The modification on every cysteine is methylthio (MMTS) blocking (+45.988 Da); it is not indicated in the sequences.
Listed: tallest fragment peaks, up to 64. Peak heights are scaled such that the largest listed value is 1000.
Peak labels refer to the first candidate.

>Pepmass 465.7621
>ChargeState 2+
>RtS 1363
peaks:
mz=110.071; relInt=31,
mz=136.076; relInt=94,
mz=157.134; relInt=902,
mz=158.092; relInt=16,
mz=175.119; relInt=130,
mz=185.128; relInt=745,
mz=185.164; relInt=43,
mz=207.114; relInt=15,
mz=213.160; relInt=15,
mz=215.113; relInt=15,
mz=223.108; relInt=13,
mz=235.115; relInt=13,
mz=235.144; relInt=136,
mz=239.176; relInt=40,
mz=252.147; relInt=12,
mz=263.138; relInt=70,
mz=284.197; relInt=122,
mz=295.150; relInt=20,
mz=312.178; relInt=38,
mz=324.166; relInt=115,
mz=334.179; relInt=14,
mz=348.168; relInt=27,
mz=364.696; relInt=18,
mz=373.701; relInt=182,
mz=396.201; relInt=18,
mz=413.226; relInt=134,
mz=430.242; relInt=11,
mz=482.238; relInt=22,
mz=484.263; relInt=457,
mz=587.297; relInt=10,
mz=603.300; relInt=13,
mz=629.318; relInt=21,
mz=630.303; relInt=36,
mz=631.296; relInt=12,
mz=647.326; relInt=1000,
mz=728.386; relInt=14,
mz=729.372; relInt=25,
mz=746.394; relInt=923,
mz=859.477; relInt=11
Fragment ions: y5 at 647.326; y6 at 746.394; a2 at 157.134; b2 at 185.128; y4 at 484.263; y6++ at 373.701; VY-CO internal at 235.144; y3 at 413.226; y1 at 175.119; b3 at 284.197; y5++ at 324.166; immonium Y at 136.076; VY internal at 263.138; IV-CO internal at 185.164; y2 at 312.178; y5-NH3 at 630.303; immonium H at 110.071; y6-NH3 at 729.372; y5-H2O at 629.318; y2-NH3 at 295.150; y6-H2O++ at 364.696; y3-NH3 at 396.201; y1-NH3 at 158.092; IV internal at 213.160; y6-H2O at 728.386; y7 at 859.477; y7++ at 430.242
Top candidate: AIVYATHR [99%]
Formula: C42H67N13O11
Precursor mass error: +1.4 ppm
Backbone bonds with an ion: 7 of 7
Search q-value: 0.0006
Protein match: Proteasome subunit beta type-8 (Psmb8, P28064)
Species: Rattus norvegicus
Measured neutral mass: 929.510 Da
Order not fixed by the main ion series: none

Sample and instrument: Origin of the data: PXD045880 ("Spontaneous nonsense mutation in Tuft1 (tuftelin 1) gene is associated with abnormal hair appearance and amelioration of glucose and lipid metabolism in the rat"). The sample was taken from Rattus norvegicus. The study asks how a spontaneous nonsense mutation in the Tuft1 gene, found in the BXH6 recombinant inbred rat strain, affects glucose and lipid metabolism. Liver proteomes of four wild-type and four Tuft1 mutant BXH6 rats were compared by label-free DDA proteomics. Sample conditions: strain: BXH6 recombinant inbred; material: liver; genotype: Tuft1 nonsense mutant. The protease used was trypsin. The fragmentation method was HCD, and the measurements were made on Orbitrap Exploris 480.